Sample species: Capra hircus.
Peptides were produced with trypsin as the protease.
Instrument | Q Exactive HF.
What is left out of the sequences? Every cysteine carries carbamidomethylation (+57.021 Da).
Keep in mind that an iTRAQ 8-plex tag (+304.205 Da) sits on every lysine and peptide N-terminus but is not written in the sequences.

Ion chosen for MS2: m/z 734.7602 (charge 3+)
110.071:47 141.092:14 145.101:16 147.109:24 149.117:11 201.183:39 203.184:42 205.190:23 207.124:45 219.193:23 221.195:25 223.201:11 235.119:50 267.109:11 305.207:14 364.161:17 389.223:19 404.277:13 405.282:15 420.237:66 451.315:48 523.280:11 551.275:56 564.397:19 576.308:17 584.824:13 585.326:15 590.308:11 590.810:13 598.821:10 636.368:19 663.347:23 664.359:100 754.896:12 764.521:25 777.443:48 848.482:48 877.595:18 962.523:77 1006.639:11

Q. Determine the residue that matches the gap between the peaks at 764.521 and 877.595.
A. The observed gap, 113.074, agrees with the residue mass of leucine or isoleucine (L/I), 113.084.

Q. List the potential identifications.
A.
- DMLLANPHELSLLK (0.99)

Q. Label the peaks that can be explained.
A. 664.359 b3, 962.523 b6, 420.237 b1, 551.275 b2, 235.119 int. PH, 451.315 y1, 777.443 b4, 848.482 b5, 110.071 immonium H, 207.124 int. PH-CO, 764.521 y4, 663.347 b9²⁺, 636.368 a3, 564.397 y2, 877.595 y5, 364.161 int. PHE, 590.810 b8-NH3²⁺ iso1, 523.280 a2, 267.109 int. HE, 1006.639 y6, 590.308 b8-NH3²⁺, 598.821 b8²⁺

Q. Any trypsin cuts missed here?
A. The peptide contains none.

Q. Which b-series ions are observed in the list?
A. b1, b2, b3, b4, b5, b6, b8 and b9.